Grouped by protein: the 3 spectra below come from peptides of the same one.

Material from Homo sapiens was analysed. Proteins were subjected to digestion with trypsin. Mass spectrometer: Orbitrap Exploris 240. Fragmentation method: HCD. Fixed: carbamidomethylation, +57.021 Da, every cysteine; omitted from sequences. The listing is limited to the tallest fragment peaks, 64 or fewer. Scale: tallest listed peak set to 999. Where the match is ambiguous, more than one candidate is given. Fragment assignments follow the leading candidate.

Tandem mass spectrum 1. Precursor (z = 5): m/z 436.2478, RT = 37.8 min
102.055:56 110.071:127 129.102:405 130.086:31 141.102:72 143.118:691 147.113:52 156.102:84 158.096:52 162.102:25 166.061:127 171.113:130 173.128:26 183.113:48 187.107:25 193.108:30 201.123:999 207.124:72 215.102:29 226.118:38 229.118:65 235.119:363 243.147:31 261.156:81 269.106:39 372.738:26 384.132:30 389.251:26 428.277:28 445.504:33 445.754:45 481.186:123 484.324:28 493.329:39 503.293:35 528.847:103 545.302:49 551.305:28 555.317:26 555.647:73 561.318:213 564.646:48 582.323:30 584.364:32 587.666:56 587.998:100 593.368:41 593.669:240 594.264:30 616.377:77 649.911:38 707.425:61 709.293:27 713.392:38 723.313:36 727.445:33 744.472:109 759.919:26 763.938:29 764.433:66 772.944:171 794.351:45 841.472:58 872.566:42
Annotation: y1+ (147.113); y2+ (261.156); y3+ (389.251); y4+ (503.293); y5+ (616.377); y6+ (744.472); y6++ (372.738); y7+ (872.566); y8++ (493.329); y9++ (528.847); y10++ (593.368); y11++ (649.911); y12++ (707.425); y13++ (772.944); y14++ (841.472); y14+++ (561.318); y15+++ (593.669); b2+ (171.113); y1-H2O+ (129.102); y1-NH3+ (130.086); y2-H2O+ (243.147); y6-NH3+ (727.445); y7-NH3++ (428.277); y10-H2O++ (584.364); y13-H2O++ (763.938); y13-NH3++ (764.433); a2+ (143.118); VD-CO internal (187.107); DI-CO internal (201.123); PH-CO internal (207.124); VD internal (215.102); DI internal (229.118); PH internal (235.119); HM internal (269.106); HMD internal (384.132); PHMD internal (481.186); KKLN internal (484.324); PHMDIE internal (723.313); imm E (102.055); imm H (110.071)
Suggested sequence: AVDIPHMDIEALKKLNKNK (0.99)

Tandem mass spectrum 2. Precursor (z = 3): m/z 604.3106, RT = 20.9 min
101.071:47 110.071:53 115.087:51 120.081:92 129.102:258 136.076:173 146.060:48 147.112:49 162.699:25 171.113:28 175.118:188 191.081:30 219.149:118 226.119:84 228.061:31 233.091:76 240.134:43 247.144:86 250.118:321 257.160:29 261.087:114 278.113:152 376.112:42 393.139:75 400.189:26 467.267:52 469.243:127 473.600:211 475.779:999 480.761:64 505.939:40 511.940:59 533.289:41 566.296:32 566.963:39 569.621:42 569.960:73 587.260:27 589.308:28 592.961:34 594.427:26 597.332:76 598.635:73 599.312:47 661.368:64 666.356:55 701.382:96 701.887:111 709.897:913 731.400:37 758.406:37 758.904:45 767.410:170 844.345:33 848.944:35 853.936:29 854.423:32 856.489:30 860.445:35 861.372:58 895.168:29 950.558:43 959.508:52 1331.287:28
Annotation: y1+ (175.118); y6+ (666.356); y8+ (950.558); y8++ (475.779); y9++ (533.289); y10++ (597.332); y11++ (661.368); y12++ (709.897); y12+++ (473.600); y13++ (767.410); y13+++ (511.940); y14++ (848.944); y14+++ (566.296); b2+ (278.113); b3+ (393.139); b7+ (861.372); y2-NH3+ (257.160); y8-NH3++ (467.267); y12-NH3++ (701.382); y13-H2O++ (758.406); y13-NH3++ (758.904); b2-NH3+ (261.087); b3-NH3+ (376.112); b7-NH3+ (844.345); a2+ (250.118); precursor-NH3+++ (598.635); PQ internal (226.119); DPQK internal (469.243); imm Q (101.071); imm F (120.081); imm Y (136.076); y12-NH3++ isotope (701.887)
Suggested sequence: NYDPQKDKRFSGTVR (0.99)

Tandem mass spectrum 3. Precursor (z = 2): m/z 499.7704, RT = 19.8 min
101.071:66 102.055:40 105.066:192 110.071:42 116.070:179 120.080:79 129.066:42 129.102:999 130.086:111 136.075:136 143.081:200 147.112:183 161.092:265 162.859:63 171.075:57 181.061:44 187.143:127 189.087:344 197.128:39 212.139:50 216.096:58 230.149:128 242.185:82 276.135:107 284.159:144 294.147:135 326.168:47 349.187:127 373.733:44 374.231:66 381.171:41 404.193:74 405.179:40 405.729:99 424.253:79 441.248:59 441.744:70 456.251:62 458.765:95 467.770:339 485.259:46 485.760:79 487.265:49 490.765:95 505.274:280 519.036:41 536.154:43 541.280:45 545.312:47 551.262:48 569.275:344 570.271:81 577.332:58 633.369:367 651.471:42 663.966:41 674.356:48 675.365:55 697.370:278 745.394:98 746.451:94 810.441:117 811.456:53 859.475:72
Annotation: y1+ (147.112); y2+ (294.147); y4+ (569.275); y5+ (697.370); y5++ (349.187); y6+ (810.441); y6++ (405.729); y7++ (456.251); b2+ (189.087); b5+ (577.332); y1-H2O+ (129.102); y1-NH3+ (130.086); y2-CH4SO+ (230.149); y2-H2O+ (276.135); y3-H2O+ (404.193); y3-NH3+ (405.179); y4-CH4SO+ (505.274); y4-H2O+ (551.262); y5-CH4SO+ (633.369); y6-CH4SO+ (746.451); y6-CH4SO++ (373.733); y7-CH4SO++ (424.253); b2-H2O+ (171.075); b3-H2O+ (284.159); a2+ (161.092); precursor-CH4SO++ (467.770); precursor-H2O++ (490.765); imm Q (101.071); imm F (120.080)
Suggested sequence: STIKFQM[+15.9949]K (0.99)

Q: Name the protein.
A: Large ribosomal subunit protein uL1 (RPL10A, P62906).

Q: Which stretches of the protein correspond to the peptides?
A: NYDPQKDKRFSGTVR (40-54), AVDIPHMDIEALKKLNKNK (79-97), STIKFQMK (153-160).

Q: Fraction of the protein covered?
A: Covered residues: 42/217 (19%).